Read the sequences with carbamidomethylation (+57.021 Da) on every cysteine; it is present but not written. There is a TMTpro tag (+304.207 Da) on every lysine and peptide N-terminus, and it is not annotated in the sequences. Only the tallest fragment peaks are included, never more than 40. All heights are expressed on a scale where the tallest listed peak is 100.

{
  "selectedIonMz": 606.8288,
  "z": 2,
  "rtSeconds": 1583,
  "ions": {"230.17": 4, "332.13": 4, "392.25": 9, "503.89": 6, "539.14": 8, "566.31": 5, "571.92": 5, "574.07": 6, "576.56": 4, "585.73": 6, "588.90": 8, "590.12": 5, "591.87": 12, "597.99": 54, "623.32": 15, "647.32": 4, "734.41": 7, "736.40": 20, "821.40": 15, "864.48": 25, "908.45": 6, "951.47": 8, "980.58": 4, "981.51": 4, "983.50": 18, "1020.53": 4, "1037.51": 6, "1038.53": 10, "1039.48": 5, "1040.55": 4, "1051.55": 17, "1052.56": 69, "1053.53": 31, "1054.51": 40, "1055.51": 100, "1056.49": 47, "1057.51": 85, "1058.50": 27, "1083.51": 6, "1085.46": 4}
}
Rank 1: SSSGLQSSR
Certainty: 99%
Modifications: only the fixed ones; Molecular formula: C42[13C]7H86N14[15N]2O19; Backbone bonds with an ion: 8 of 8; Protein match: CREB-regulated transcription coactivator 3 (CRTC3, Q6UUV7); Organism: Homo sapiens; Precursor neutral mass: 1211.643 Da; Order taken from the database: none
Ions assigned:
y6: 647.32
y7: 734.41
y8: 821.40
b1: 392.25
b3: 566.31
b4: 623.32
b5: 736.40
b6: 864.48
b7: 951.47
b8: 1038.53
y3-NH3: 332.13
y4-H2O++: 230.17
b8-H2O: 1020.53
precursor-H2O++: 597.99
b8 isotope: 1039.48

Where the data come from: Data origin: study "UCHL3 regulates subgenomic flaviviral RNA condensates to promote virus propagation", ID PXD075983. Species sampled: Homo sapiens. Experimental condition: strain: HEK293; material: streptavidin pulldown of cell lysate; extract: biotinylated proteins (BASU proximity labelling, streptavidin enrichment); mixed conditions: ZIKV sfRNA-BoxB or control RNA motif, Zika virus or mock infection. The protease used was trypsin. Data were collected with CID fragmentation on Q Exactive HF. Expect fragment mass errors of up to 0.5 m/z.